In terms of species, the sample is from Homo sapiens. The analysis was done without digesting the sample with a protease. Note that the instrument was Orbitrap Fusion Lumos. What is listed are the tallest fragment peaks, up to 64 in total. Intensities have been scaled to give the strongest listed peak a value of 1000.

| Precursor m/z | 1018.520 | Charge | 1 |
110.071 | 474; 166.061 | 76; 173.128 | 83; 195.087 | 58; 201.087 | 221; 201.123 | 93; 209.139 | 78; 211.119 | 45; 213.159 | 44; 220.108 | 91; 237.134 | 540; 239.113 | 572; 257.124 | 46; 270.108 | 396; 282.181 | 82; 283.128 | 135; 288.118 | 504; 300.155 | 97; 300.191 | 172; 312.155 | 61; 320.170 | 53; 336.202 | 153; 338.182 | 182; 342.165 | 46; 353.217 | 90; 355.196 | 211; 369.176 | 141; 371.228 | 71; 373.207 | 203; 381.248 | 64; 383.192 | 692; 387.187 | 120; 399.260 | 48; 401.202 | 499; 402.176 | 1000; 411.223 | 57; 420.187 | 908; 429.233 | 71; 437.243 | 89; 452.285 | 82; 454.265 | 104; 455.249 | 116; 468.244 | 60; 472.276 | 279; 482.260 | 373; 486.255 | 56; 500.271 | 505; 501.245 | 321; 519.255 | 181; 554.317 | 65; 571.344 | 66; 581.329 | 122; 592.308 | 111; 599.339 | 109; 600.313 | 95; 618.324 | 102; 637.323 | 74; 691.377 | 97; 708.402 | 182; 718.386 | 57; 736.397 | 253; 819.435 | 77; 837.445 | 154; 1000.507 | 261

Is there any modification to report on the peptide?
No modification to report.

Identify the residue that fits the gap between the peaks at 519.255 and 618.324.
The interval measures 99.069 and matches valine (V), residue mass 99.068.

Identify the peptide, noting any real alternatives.
AESIVVHTY - 99%

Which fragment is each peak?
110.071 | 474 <immonium H>; 166.061 | 76 <none>; 173.128 | 83 <int(SI-CO)>; 195.087 | 58 <none>; 201.087 | 221 <b2>; 201.123 | 93 <int(SI)>; 209.139 | 78 <int(VH-CO)>; 211.119 | 45 <int(HT-CO)>; 213.159 | 44 <int(IV)>; 220.108 | 91 <none>; 237.134 | 540 <int(VH)>; 239.113 | 572 <int(HT)>; 257.124 | 46 <none>; 270.108 | 396 <none>; 282.181 | 82 <int(SIV-H2O)>; 283.128 | 135 <y2>; 288.118 | 504 <b3>; 300.155 | 97 <none>; 300.191 | 172 <int(SIV)>; 312.155 | 61 <none>; 320.170 | 53 <int(VHT-H2O)>; 336.202 | 153 <int(VVH)>; 338.182 | 182 <int(VHT)>; 342.165 | 46 <none>; 353.217 | 90 <none>; 355.196 | 211 <none>; 369.176 | 141 <none>; 371.228 | 71 <none>; 373.207 | 203 <a4>; 381.248 | 64 <none>; 383.192 | 692 <b4-H2O>; 387.187 | 120 <none>; 399.260 | 48 <int(SIVV)>; 401.202 | 499 <b4>; 402.176 | 1000 <y3-H2O>; 411.223 | 57 <none>; 420.187 | 908 <y3>; 429.233 | 71 <int(ESIV)>; 437.243 | 89 <none>; 452.285 | 82 <none>; 454.265 | 104 <none>; 455.249 | 116 <none>; 468.244 | 60 <none>; 472.276 | 279 <a5>; 482.260 | 373 <b5-H2O>; 486.255 | 56 <none>; 500.271 | 505 <b5>; 501.245 | 321 <y4-H2O>; 519.255 | 181 <y4>; 554.317 | 65 <none>; 571.344 | 66 <a6>; 581.329 | 122 <b6-H2O>; 592.308 | 111 <none>; 599.339 | 109 <b6>; 600.313 | 95 <y5-H2O>; 618.324 | 102 <y5>; 637.323 | 74 <none>; 691.377 | 97 <none>; 708.402 | 182 <a7>; 718.386 | 57 <b7-H2O>; 736.397 | 253 <b7>; 819.435 | 77 <b8-H2O>; 837.445 | 154 <b8>; 1000.507 | 261 <prec-H2O>

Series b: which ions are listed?
b2, b3, b4, b5, b6, b7 and b8.

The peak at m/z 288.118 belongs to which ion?
You are looking at b3 at m/z 288.118, which corresponds to the first 3 residues (AES), charge 1+.